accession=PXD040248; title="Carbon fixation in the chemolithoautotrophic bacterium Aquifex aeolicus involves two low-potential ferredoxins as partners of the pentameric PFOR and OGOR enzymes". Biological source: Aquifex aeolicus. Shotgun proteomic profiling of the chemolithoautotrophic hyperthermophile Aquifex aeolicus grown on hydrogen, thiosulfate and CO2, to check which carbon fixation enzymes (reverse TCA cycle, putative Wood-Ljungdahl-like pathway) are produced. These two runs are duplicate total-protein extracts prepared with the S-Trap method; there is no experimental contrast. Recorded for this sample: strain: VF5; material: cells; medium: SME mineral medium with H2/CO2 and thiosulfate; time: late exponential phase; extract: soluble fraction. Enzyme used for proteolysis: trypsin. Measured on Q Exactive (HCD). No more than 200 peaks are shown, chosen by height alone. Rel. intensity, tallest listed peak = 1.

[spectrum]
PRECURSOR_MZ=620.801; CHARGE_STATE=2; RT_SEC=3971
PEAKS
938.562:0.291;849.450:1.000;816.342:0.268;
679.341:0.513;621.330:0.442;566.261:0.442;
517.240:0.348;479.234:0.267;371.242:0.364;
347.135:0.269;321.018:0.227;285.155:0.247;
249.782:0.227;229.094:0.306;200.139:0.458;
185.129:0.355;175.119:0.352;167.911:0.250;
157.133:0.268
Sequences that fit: {"GGNYGLLSTGC[+71.0371]K": "40%"}
Neutral mass: 1239.587 Da
Fragment annotation:
| m/z | ion |
|---|---|
| 849.450 | y8 |
| 679.341 | y6 |
| 566.261 | y5 |
| 229.094 | b3 |
| 479.234 | y4 |